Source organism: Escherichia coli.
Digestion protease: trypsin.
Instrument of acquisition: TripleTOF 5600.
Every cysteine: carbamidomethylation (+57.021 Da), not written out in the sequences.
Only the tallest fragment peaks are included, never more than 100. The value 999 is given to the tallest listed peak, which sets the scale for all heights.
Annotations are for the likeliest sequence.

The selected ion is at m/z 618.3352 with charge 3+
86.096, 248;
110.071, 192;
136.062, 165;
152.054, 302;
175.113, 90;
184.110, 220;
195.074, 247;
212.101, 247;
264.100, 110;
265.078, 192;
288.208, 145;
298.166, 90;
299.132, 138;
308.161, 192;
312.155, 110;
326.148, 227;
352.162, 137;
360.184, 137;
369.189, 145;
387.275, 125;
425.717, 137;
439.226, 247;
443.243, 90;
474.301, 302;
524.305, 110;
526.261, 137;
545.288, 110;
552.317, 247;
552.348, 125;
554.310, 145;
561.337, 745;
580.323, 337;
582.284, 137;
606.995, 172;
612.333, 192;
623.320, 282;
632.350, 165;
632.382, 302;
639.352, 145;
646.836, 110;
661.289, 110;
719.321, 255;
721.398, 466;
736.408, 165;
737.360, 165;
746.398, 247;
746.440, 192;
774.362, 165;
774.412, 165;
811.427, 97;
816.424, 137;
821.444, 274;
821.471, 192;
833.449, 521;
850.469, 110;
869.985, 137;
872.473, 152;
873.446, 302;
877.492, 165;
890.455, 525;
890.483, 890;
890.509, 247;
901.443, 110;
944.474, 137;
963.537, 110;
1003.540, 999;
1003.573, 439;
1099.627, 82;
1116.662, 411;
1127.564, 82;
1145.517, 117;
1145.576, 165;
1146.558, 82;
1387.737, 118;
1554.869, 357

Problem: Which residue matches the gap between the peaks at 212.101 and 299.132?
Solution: It works out to 87.031, which fits serine (S) (residue mass 87.032).

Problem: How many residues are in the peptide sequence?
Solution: 18 residues.

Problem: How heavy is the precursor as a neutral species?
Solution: 1851.984 Da, from (m/z − 1.00728) × 3.

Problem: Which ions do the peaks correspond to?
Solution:
288.208,y2 +IR
387.275,y3 +V
474.301,y4 +S
561.337,y5 +S
632.382,y6 +A
833.449,y8 +SN
890.483,y9 +G
1003.540,y10 +L
721.398,y14^2+
1554.869,y15 +I
821.444,y16^2+ +S
869.985,y17^2+ +P
580.323,y17^3+
212.101,b2 +NP
299.132,b3 +S
737.360,b7
369.189,b7^2+
425.717,b8^2+ +L
963.537,b9 +L
646.836,b13^2+
816.424,y8-NH3
872.473,y9-H2O
873.446,y9-NH3
1099.627,y11-NH3
195.074,b2-NH3
582.284,b6-H2O
360.184,b7-H2O^2+
545.288,b11-H2O^2+
184.110,a2
612.333,prec-H2O^3+
326.148,internal STH
623.320,internal PSISTH
86.096,immonium L/I
110.071,immonium H

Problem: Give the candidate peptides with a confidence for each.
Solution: NPSISTHLLGSNASSVIR, probability 99%